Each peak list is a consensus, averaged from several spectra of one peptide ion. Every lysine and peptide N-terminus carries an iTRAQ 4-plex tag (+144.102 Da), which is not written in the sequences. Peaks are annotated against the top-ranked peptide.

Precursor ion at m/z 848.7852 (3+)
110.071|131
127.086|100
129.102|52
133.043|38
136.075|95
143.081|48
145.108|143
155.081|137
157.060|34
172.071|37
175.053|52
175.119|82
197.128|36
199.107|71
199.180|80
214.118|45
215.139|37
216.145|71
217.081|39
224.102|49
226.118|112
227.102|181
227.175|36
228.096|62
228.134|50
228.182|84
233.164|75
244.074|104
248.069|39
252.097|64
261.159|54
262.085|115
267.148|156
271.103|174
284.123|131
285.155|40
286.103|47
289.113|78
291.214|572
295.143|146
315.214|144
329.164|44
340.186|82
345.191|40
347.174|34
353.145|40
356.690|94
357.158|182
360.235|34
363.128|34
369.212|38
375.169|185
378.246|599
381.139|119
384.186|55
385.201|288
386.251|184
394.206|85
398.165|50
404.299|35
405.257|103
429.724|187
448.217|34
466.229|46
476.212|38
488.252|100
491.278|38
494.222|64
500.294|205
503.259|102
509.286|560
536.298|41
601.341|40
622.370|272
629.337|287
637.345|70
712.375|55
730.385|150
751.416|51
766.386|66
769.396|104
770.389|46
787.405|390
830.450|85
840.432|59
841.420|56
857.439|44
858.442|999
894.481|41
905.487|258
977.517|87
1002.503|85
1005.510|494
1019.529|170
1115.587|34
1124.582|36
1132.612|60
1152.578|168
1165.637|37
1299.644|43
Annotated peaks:
- 127.09: internal GP-28
- 145.11: whole tag
- 155.08: internal GP
- 172.07: internal NG
- 199.11: internal PE-28
- 199.18: internal LI-28
- 216.15: b_1
- 227.10: internal PE
- 227.18: internal LI
- 228.13: internal IN
- 233.16: internal FL-28
- 261.16: internal FL
- 267.15: internal FF-28
- 284.12: internal GPE
- 285.16: internal VAN
- 291.21: y_1
- 295.14: internal FF
- 315.21: b_2
- 340.19: internal PEI
- 360.24: y_2-18
- 378.25: y_2
- 386.25: b_3
- 398.17: internal NGPE
- 491.28: y_3-18
- 500.29: b_4
- 509.29: y_3
- 601.34: a_5
- 622.37: y_4
- 629.34: b_5
- 712.38: b_6-18
- 730.39: b_6
- 751.42: y_5
- 769.40: b_7-18
- 770.39: b_7-18 13C
- 787.41: b_7
- 830.45: y_6-18
- 840.43: b_8-18
- 841.42: b_8-17
- 858.44: b_8
- 905.49: y_7
- 977.52: a_9
- 1002.50: y_8-17
- 1005.51: b_9
- 1019.53: y_8
- 1124.58: a_10
- 1132.61: y_9
- 1152.58: b_10
- 1299.64: b_11
Leading candidate: AVANETGAFFFLINGPEIMSK
Assignment confidence: almost certain, 99%
Modified residues: only the fixed ones | Chemical formula: C112[13C]6H182N26[15N]2O32S | Calculated monoisotopic mass: 2543.3338 Da | Matched intensity: 67% | Bonds covered: 19 of 20 | Order not fixed by the main ion series: G15-P16

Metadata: The analysed material came from Plasmodium falciparum. Fragmentation technique: HCD.